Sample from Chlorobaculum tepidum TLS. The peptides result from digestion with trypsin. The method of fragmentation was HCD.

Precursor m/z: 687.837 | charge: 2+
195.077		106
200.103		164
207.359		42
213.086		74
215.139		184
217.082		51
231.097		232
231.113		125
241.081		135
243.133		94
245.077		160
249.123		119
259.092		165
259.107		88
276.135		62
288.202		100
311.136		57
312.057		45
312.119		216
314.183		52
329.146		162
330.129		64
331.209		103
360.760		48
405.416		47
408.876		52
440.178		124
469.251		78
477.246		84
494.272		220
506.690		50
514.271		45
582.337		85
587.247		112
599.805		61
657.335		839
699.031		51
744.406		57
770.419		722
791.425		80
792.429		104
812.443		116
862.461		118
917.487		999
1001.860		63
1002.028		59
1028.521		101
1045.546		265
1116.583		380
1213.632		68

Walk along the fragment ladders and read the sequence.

The precursor at m/z 687.837, charge 2+, has a neutral mass of 1373.659 Da.

The y-ion series, read from the C-terminus, with a start of 19.018 (water plus a proton):
y 331.209: +312.191 = tentatively R + R
y 494.272: +163.063 = Y
y 657.335: +163.063 = Y
y 770.419: +113.084 = L/I
y 917.487: +147.068 = F
y 1045.546: +128.059 = Q
y 1116.583: +71.037 = A
Delta (MH+ - last y): 258.08 = tentatively E + E

Here is the b series, read from the N-terminus and starting from a proton (1.007):
b2 259.092: +258.085 = tentatively E + E
b3 330.129: +71.037 = A

The steps fix <258.085>AQFLYY<312.191>, where a mass stands for residues that they leave open. Leu and Ile weigh the same, so both are written L.

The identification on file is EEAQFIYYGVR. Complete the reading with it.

Gap 258.085 -> EE (258.085)
Gap 312.191 -> GVR (312.191)
Peptide mass: 1373.662 Da (calculated).

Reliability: almost certain
Assignments: int(AQ) at 200.103, a(2) at 231.097, b(2)-18 at 241.081, b(2) at 259.092, int(QF) at 276.135, int(EAQ-18) at 311.136, b(3)-18 at 312.119, y(3)-17 at 314.183, int(EAQ) at 329.146, b(3) at 330.129, y(3) at 331.209, b(4)-18 at 440.178, y(4)-17 at 477.246, y(4) at 494.272, b(5)-18 at 587.247, y(5) at 657.335, y(6) at 770.419, y(7) at 917.487, y(8)-17 at 1028.521, y(8) at 1045.546, y(9) at 1116.583
Probable co-eluting peptide: LEDESAGFSQSVMVIGHQK (3+), giving b(2) at 243.133, y(4) at 469.251, y(5) at 582.337, y(7) at 812.443, y(11) at 1213.632